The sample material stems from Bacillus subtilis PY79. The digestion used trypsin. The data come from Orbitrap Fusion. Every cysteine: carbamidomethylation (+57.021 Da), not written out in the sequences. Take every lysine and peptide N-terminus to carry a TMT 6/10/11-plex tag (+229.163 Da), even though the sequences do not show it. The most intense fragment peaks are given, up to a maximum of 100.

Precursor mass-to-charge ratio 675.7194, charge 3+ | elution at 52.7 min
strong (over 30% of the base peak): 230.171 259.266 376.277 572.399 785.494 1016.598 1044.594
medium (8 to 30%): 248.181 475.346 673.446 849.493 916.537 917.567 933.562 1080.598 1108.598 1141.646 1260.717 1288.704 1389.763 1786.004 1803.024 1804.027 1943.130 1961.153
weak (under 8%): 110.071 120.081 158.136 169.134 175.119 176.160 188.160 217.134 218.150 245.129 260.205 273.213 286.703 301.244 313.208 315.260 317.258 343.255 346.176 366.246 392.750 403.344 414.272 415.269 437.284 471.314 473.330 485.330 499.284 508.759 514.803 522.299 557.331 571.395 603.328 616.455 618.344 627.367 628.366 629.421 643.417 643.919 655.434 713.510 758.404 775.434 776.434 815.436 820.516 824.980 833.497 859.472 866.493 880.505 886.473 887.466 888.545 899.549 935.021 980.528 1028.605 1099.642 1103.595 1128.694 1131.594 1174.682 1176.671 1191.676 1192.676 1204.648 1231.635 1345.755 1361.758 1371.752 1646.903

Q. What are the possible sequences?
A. M[+15.9949]KDMQPFTPVK
Reliability: very likely

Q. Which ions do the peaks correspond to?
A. 376.277 is y1, 475.346 is y2, 572.399 is y3, 286.703 is y3(2+), 673.446 is y4, 820.516 is y5, 917.567 is y6, 1176.671 is y8, 824.980 is y10(2+), 849.493 is b3, 980.528 is b4, 1108.598 is b5, 603.328 is b6(2+), 655.434 is y4-H2O, 1028.605 is y7-NH3, 514.803 is y7-NH3(2+), 785.494 is b3-CH4SO, 916.537 is b4-CH4SO, 1044.594 is b5-CH4SO, 1141.646 is b6-CH4SO, 1389.763 is b8-CH4SO, 1080.598 is a5, 346.176 is PFT internal, 120.081 is imm. F, 230.171 is tag ion

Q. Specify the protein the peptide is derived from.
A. Protein CotJA (cotJA, Q45536), residues 1 to 11.